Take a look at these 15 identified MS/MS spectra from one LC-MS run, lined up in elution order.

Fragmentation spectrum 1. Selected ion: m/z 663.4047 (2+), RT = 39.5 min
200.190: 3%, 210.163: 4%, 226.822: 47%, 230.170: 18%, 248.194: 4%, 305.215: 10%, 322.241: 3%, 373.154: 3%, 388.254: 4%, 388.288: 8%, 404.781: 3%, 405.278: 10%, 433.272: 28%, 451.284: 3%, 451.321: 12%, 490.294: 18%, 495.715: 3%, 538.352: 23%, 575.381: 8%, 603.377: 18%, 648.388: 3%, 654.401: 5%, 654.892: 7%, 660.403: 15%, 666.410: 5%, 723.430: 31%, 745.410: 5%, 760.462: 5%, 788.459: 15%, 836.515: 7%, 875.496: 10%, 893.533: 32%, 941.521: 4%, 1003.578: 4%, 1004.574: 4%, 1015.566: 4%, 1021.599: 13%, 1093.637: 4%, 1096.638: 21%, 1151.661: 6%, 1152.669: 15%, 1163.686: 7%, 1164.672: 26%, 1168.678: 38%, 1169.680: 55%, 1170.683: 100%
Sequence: [TMTpro]-QGLGQSK[TMTpro] (confident)
Fragment matches: 451.321 (y1), 538.352 (y2), 666.410 (y3), 723.430 (y4), 836.515 (y5), 893.533 (y6), 433.272 (b1), 490.294 (b2), 603.377 (b3), 660.403 (b4), 788.459 (b5), 875.496 (b6), 405.278 (a1), 575.381 (a3), 760.462 (a5), 654.401 (precursor-18(2+)), 654.892 (precursor-17(2+)), 305.215 (tag ion)

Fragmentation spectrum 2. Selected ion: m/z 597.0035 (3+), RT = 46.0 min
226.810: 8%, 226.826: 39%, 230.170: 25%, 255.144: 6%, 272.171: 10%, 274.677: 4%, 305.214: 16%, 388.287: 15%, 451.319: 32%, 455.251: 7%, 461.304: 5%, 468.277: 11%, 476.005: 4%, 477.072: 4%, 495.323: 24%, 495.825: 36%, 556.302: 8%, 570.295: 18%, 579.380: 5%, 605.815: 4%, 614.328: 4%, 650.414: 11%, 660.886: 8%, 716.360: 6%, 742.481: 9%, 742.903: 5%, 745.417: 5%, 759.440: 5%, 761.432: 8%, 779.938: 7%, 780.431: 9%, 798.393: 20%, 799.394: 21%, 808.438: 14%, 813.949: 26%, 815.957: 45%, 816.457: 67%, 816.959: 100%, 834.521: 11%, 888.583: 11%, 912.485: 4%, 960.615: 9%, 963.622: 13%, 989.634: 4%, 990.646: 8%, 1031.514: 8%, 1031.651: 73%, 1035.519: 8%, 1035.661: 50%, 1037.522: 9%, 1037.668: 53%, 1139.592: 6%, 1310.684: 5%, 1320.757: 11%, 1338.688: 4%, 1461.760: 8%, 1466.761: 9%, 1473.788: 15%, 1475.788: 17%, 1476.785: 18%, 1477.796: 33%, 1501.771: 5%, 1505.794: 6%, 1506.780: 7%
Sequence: [TMTpro]-RSMVMTEAQK[TMTpro] (fairly confident)
Fragment matches: 451.319 (y1), 579.380 (y2), 650.414 (y3), 274.677 (b2(2+)), 455.251 (b5(2+)), 1139.592 (b7), 570.295 (b7(2+)), 605.815 (b8(2+)), 1338.688 (b9), 1310.684 (y9-18), 761.432 (b4-17), 305.214 (tag ion)

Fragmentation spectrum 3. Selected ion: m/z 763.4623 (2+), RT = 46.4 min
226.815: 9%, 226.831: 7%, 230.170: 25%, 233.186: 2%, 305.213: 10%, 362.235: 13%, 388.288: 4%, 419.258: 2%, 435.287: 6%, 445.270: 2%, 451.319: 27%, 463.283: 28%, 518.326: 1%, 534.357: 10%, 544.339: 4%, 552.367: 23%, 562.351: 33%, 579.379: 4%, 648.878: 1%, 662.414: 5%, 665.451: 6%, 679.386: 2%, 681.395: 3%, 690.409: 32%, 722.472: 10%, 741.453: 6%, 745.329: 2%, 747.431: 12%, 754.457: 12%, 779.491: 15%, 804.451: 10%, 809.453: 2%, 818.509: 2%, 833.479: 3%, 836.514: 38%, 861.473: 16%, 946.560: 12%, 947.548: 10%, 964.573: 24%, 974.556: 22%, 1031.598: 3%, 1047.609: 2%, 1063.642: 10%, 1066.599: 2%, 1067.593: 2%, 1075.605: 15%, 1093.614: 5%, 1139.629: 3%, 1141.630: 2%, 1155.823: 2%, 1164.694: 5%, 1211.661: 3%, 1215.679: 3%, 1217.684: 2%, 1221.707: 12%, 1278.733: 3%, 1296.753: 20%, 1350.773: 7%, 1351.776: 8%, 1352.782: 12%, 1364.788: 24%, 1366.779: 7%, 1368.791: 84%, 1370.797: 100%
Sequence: [TMTpro]-GTVQGGGLTK[TMTpro] (confident)
Fragment matches: 451.319 (y1), 552.367 (y2), 665.451 (y3), 722.472 (y4), 779.491 (y5), 836.514 (y6), 964.573 (y7), 1063.642 (y8), 1164.694 (y9), 362.235 (b1), 463.283 (b2), 562.351 (b3), 690.409 (b4), 747.431 (b5), 804.451 (b6), 861.473 (b7), 974.556 (b8), 1075.605 (b9), 818.509 (y6-18), 946.560 (y7-18), 947.548 (y7-17), 445.270 (b2-18), 544.339 (b3-18), 435.287 (a2), 534.357 (a3), 662.414 (a4), 833.479 (a7), 1047.609 (a9), 754.457 (precursor-18(2+)), 305.213 (tag ion)

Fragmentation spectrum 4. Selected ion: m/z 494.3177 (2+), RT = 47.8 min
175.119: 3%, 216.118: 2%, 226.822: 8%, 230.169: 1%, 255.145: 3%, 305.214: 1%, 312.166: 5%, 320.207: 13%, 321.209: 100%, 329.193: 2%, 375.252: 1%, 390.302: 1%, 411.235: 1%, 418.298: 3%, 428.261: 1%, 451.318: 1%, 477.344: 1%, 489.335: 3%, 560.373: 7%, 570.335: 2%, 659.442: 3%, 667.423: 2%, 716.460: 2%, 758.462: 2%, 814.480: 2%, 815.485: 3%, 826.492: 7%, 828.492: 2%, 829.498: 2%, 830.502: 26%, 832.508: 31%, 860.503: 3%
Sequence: [TMTpro]-LAAVGPR (fairly confident)
Fragment matches: 175.119 (y1), 329.193 (y3), 428.261 (y4), 570.335 (y6), 418.298 (b1), 489.335 (b2), 560.373 (b3), 659.442 (b4), 716.460 (b5), 255.145 (y2-17), 312.166 (y3-17), 411.235 (y4-17), 390.302 (a1), 305.214 (tag ion)

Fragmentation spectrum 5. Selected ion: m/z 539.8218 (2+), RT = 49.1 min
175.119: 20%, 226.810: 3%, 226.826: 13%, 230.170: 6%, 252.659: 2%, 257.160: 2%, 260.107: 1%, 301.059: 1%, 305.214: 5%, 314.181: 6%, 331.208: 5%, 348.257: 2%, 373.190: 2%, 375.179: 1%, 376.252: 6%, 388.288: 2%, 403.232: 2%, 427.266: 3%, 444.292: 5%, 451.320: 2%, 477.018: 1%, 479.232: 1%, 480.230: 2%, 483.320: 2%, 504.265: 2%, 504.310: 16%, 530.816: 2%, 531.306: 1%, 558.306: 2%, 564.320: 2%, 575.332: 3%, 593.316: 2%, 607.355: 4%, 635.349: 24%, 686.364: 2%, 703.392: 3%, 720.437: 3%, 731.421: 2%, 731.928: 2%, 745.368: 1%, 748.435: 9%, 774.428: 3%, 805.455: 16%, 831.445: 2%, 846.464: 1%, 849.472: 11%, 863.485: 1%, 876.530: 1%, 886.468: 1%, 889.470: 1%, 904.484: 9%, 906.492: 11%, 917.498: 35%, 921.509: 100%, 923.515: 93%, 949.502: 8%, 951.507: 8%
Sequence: [TMTpro]-AQMIGVR (confident)
Fragment matches: 175.119 (y1), 331.208 (y3), 444.292 (y4), 575.332 (y5), 703.392 (y6), 376.252 (b1), 504.310 (b2), 635.349 (b3), 748.435 (b4), 805.455 (b5), 257.160 (y2-17), 314.181 (y3-17), 427.266 (y4-17), 558.306 (y5-17), 686.364 (y6-17), 348.257 (a1), 607.355 (a3), 720.437 (a4), 530.816 (precursor-18(2+)), 531.306 (precursor-17(2+)), 373.190 (internal QMI), 305.214 (tag ion)

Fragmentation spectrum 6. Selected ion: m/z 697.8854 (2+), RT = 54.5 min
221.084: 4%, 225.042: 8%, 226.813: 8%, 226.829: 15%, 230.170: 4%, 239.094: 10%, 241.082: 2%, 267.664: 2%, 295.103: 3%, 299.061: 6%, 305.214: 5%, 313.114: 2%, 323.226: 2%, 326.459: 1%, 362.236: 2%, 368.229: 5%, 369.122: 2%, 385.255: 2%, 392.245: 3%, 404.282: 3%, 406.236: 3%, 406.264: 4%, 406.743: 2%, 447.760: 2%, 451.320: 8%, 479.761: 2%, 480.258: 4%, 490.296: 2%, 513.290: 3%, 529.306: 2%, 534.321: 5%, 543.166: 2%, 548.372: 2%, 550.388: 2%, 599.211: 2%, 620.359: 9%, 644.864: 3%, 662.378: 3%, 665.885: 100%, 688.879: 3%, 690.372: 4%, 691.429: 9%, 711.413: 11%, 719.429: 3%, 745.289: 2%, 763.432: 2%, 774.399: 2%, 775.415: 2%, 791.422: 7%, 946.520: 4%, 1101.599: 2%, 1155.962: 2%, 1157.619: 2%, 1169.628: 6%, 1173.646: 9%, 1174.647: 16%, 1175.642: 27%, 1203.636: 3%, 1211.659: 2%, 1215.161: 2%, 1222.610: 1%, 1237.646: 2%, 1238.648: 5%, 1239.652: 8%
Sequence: [TMTpro]-SLDVM[Oxidation]GSPIR (fairly confident)
Fragment matches: 385.255 (y3), 529.306 (y5), 775.415 (y7), 392.245 (b1), 620.359 (b3), 719.429 (b4), 368.229 (y3-17), 711.413 (y7-64), 946.520 (b7-64), 691.429 (a4), 665.885 (precursor-64(2+)), 688.879 (precursor-18(2+)), 305.214 (tag ion)

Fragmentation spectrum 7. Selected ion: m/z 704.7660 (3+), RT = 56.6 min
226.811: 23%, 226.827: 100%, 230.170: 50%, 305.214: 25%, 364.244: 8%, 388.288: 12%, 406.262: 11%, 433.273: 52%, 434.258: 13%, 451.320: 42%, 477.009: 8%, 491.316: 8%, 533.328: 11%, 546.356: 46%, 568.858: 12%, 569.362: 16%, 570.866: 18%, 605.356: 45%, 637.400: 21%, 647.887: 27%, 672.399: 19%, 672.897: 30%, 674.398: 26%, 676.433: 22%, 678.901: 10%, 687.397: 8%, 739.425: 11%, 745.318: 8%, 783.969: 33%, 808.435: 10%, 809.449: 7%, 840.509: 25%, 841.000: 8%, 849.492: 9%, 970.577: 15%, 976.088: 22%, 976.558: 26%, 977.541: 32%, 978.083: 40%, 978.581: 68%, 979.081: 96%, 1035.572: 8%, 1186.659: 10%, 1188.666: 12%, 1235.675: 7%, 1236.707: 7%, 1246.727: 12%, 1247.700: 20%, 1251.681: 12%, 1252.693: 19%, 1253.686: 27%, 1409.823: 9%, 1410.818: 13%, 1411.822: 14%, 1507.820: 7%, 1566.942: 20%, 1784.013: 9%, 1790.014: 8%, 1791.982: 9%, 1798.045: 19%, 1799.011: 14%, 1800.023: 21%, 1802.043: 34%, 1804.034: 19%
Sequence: [TMTpro]-QLPLTDEQK[TMTpro]K[TMTpro] (confident)
Fragment matches: 451.320 (y1), 570.866 (y4(2+)), 678.901 (y6(2+)), 1566.942 (y8), 783.969 (y8(2+)), 840.509 (y9(2+)), 433.273 (b1), 546.356 (b2), 305.214 (tag ion)

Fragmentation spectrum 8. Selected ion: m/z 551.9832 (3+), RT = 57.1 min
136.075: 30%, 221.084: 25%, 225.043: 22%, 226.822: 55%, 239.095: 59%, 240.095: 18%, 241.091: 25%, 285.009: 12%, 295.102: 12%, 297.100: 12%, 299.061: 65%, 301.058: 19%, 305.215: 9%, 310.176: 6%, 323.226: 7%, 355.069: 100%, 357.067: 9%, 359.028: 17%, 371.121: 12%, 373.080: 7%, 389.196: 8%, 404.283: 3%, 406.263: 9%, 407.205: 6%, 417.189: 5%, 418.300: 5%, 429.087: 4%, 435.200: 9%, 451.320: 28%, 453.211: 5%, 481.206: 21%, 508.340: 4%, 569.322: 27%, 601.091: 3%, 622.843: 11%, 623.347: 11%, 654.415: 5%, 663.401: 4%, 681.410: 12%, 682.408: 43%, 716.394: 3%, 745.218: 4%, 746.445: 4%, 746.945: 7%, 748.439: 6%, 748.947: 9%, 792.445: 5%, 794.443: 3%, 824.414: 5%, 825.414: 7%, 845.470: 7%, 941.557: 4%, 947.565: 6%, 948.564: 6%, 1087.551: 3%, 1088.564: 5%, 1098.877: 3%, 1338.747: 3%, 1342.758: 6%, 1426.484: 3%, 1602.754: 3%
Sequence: [TMTpro]-TYLYQETK[TMTpro] (confident)
Fragment matches: 451.320 (y1), 681.410 (y3), 406.263 (b1), 569.322 (b2), 682.408 (b3), 845.470 (b4), 663.401 (y3-18), 792.445 (y4-17), 654.415 (a3), 136.075 (immonium Y), 305.215 (tag ion)

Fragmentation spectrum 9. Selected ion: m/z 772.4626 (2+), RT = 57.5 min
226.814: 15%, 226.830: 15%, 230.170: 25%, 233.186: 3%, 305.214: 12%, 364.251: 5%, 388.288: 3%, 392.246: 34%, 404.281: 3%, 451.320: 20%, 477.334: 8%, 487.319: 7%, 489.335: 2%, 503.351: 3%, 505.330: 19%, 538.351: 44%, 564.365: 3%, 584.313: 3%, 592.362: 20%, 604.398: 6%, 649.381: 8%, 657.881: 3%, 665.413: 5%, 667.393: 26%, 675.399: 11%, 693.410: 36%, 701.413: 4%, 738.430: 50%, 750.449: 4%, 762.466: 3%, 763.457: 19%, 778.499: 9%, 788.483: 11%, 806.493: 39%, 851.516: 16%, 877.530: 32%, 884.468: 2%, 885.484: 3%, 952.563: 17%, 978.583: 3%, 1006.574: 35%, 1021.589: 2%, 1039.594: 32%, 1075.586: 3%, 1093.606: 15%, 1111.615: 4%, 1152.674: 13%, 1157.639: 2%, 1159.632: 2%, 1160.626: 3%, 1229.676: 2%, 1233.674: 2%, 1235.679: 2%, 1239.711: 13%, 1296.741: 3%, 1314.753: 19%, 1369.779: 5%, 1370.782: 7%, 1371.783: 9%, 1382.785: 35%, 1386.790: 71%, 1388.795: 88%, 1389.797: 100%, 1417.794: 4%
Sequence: [TMTpro]-SISTIAESK[TMTpro] (confident)
Fragment matches: 451.320 (y1), 538.351 (y2), 667.393 (y3), 738.430 (y4), 851.516 (y5), 952.563 (y6), 1039.594 (y7), 1152.674 (y8), 392.246 (b1), 505.330 (b2), 592.362 (b3), 693.410 (b4), 806.493 (b5), 877.530 (b6), 1006.574 (b7), 1093.606 (b8), 649.381 (y3-18), 1021.589 (y7-18), 487.319 (b2-18), 675.399 (b4-18), 788.483 (b5-18), 1075.586 (b8-18), 364.251 (a1), 477.334 (a2), 564.365 (a3), 665.413 (a4), 778.499 (a5), 978.583 (a7), 763.457 (precursor-18(2+)), 305.214 (tag ion)

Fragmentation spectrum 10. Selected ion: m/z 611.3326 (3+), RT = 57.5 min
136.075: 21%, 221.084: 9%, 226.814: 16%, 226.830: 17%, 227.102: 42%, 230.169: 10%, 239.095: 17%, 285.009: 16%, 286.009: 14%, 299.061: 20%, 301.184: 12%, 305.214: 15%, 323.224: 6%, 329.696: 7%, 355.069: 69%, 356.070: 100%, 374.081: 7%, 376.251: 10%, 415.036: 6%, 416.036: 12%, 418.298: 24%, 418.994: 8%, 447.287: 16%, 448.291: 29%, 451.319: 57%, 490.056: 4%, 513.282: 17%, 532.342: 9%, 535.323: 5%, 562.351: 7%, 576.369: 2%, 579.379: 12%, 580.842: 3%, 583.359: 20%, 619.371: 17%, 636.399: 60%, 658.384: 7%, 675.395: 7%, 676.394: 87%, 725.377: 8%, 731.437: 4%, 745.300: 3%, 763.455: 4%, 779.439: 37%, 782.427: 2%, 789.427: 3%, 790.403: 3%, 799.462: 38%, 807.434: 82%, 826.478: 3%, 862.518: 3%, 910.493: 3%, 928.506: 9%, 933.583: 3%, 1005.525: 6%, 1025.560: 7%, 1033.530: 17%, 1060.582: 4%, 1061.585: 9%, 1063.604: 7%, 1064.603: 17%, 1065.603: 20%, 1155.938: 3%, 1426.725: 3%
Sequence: [TMTpro]-LNSGMPEYGQK[TMTpro] (confident)
Fragment matches: 451.319 (y1), 579.379 (y2), 636.399 (y3), 799.462 (y4), 928.506 (y5), 1025.560 (y6), 513.282 (y6(2+)), 418.298 (b1), 532.342 (b2), 619.371 (b3), 676.394 (b4), 807.434 (b5), 1033.530 (b7), 562.351 (y2-17), 910.493 (y5-18), 658.384 (b4-18), 789.427 (b5-18), 790.403 (b5-17), 779.439 (a5), 227.102 (internal PE), 136.075 (immonium Y), 305.214 (tag ion)

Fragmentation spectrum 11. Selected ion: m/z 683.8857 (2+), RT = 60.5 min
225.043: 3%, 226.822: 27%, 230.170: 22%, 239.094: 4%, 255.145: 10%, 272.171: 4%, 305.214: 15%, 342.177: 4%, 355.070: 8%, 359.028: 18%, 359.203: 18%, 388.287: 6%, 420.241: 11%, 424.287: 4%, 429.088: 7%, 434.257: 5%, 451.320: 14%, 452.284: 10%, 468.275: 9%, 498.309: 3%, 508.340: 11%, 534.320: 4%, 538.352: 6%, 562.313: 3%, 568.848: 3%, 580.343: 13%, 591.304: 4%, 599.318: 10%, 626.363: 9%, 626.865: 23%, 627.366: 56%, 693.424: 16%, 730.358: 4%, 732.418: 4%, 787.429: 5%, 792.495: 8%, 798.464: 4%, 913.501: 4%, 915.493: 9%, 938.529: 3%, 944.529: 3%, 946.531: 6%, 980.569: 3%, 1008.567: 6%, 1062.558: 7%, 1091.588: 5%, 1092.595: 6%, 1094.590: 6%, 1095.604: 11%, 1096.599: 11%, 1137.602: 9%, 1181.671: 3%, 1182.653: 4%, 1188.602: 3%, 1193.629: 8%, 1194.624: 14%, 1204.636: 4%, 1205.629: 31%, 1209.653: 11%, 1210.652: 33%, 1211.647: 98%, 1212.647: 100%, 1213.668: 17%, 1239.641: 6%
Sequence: [TMTpro]-FQIVSESPR (fairly confident)
Fragment matches: 272.171 (y2), 359.203 (y3), 787.429 (y7), 915.493 (y8), 452.284 (b1), 580.343 (b2), 693.424 (b3), 792.495 (b4), 1008.567 (b6), 1095.604 (b7), 255.145 (y2-17), 342.177 (y3-17), 424.287 (a1), 980.569 (a6), 305.214 (tag ion), 1096.599 (b7 iso1)

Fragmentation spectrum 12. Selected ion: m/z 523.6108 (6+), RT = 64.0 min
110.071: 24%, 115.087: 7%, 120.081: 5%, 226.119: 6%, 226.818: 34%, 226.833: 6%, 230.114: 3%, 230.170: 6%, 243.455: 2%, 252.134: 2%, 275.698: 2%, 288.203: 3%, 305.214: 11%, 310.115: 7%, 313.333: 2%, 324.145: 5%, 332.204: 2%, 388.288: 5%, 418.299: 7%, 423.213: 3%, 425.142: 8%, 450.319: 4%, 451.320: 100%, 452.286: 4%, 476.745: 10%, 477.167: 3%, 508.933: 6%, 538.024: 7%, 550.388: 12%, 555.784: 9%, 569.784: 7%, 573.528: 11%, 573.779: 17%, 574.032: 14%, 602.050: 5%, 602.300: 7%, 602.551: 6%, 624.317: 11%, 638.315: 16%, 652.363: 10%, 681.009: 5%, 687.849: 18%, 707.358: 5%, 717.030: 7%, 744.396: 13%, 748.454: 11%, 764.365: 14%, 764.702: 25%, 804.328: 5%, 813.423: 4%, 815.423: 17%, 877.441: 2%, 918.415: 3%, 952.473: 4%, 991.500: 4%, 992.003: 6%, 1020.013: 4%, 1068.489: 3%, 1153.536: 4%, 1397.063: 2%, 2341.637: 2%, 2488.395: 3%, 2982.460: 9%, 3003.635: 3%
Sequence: [TMTpro]-FEAYHWHVIHEIDGHDPQAVK[TMTpro] (confident)
Fragment matches: 451.320 (y1), 550.388 (y2), 275.698 (y2(2+)), 452.286 (b1), 652.363 (b3), 815.423 (b4), 952.473 (b5), 476.745 (b5(2+)), 569.784 (b6(2+)), 638.315 (b7(2+)), 687.849 (b8(2+)), 744.396 (b9(2+)), 877.441 (b11(2+)), 991.500 (b13(2+)), 1020.013 (b14(2+)), 764.365 (b16(3+)), 226.119 (internal PQ), 310.115 (internal DGH), 324.145 (internal HW), 423.213 (internal WHV), 425.142 (internal DGHD), 110.071 (immonium H), 120.081 (immonium F), 305.214 (tag ion), 764.702 (b16(3+) iso1), 992.003 (b13(2+) iso1)

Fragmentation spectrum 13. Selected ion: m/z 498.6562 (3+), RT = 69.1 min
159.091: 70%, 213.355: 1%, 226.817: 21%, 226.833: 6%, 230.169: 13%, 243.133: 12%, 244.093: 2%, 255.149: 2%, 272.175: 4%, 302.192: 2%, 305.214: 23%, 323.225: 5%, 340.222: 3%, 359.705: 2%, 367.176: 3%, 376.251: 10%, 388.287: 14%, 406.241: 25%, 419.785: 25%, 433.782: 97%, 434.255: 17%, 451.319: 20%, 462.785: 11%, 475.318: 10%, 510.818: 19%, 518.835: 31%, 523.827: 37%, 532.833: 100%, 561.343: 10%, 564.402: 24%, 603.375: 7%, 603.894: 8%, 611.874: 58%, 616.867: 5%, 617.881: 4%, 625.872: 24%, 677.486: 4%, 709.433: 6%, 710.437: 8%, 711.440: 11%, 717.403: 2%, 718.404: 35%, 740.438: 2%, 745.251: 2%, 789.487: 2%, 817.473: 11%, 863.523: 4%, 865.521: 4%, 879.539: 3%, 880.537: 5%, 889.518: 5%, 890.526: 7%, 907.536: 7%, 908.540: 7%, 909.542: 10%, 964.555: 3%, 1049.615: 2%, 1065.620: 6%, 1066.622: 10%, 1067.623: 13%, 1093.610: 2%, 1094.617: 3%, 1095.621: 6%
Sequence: [TMTpro]-AVQDVILK[TMTpro] (fairly confident)
Fragment matches: 451.319 (y1), 564.402 (y2), 677.486 (y3), 376.251 (b1), 475.318 (b2), 603.375 (b3), 718.404 (b4), 817.473 (b5), 305.214 (tag ion)

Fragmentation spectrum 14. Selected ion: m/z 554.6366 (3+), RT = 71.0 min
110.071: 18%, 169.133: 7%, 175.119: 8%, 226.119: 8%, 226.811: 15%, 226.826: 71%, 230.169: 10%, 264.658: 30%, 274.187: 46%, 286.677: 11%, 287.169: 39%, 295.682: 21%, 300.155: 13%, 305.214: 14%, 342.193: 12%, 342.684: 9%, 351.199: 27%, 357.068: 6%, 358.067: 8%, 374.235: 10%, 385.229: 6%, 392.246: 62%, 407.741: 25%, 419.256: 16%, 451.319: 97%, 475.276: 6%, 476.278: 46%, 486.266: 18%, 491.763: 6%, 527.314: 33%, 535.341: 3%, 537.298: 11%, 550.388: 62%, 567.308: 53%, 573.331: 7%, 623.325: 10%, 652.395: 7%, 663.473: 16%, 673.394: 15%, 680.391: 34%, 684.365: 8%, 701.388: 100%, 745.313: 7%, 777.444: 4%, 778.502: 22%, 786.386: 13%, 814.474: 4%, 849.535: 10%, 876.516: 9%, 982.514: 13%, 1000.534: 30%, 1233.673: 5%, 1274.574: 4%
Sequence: [TMTpro]-FDIPVYHPDVR (confident)
Fragment matches: 175.119 (y1), 274.187 (y2), 486.266 (y4), 623.325 (y5), 786.386 (y6), 982.514 (y8), 567.308 (b2), 680.391 (b3), 777.444 (b4), 876.516 (b5), 652.395 (a3), 110.071 (immonium H), 305.214 (tag ion)
Apparently also in the isolation window: [TMTpro]-NGPQLADLVK[TMTpro]/3 at m/z 555.00, with 451.319 (y1), 476.278 (b2), 550.388 (y2), 573.331 (b3), 663.473 (y3), 701.388 (b4), 778.502 (y4), 814.474 (b5), 849.535 (y5), 1000.534 (b7)

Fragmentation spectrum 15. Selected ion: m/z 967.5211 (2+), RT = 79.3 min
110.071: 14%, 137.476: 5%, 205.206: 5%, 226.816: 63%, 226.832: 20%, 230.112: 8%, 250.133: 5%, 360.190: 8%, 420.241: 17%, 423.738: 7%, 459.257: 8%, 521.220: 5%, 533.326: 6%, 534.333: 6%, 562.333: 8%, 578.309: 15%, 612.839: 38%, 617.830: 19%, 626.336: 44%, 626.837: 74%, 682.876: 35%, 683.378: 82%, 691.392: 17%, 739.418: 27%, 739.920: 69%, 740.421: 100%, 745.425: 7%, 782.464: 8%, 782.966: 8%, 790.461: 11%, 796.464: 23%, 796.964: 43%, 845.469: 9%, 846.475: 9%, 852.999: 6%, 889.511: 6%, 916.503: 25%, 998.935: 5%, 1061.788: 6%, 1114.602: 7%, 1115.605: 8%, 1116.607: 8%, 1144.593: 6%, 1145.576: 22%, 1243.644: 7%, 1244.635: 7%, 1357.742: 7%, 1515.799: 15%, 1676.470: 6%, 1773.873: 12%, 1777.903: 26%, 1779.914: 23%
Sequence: [TMTpro]-DSAIVPVYYYVNAR (fairly confident)
Fragment matches: 1243.644 (y10), 420.241 (b1), 578.309 (b3), 691.392 (b4), 790.461 (b5)

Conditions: Peptides were generated by digestion with trypsin. The experiment used Orbitrap Fusion Lumos as its mass spectrometer.